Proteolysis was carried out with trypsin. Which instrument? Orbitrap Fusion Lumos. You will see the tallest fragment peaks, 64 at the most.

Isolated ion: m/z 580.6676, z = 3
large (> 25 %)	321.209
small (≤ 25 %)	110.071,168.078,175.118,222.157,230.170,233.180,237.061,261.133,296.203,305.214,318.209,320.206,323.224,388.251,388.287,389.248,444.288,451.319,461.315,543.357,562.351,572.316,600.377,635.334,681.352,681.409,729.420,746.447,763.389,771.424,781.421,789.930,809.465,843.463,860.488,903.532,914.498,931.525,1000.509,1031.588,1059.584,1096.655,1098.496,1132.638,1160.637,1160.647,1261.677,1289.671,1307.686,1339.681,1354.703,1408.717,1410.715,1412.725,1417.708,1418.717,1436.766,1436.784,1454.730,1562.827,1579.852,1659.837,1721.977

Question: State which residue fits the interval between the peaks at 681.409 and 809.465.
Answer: The step is 128.056; glutamine (Q) has residue mass 128.059 and matches it.

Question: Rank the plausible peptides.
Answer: (tmtpro)-RVGENAQTEK(tmtpro) (firm)

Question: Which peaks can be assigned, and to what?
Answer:
* 305.214 = intact tag
* 451.319 = y_1
* 461.315 = b_1
* 543.357 = b_2-NH3
* 562.351 = y_2-H2O
* 600.377 = b_3-NH3
* 681.409 = y_3
* 729.420 = b_4-NH3
* 746.447 = b_4
* 809.465 = y_4
* 843.463 = b_5-NH3
* 860.488 = b_5
* 903.532 = a_6
* 914.498 = b_6-NH3
* 931.525 = b_6
* 1031.588 = a_7
* 1059.584 = b_7
* 1132.638 = a_8
* 1160.637 = b_8
* 1261.677 = y_9-H2O
* 1289.671 = b_9

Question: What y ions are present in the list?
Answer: y1, y3 and y4.

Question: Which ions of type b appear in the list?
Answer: b1, b4, b5, b6, b7, b8 and b9.

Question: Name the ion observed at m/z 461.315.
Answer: Peak m/z 461.315 -> b_1: the first residue (R), charge 1+.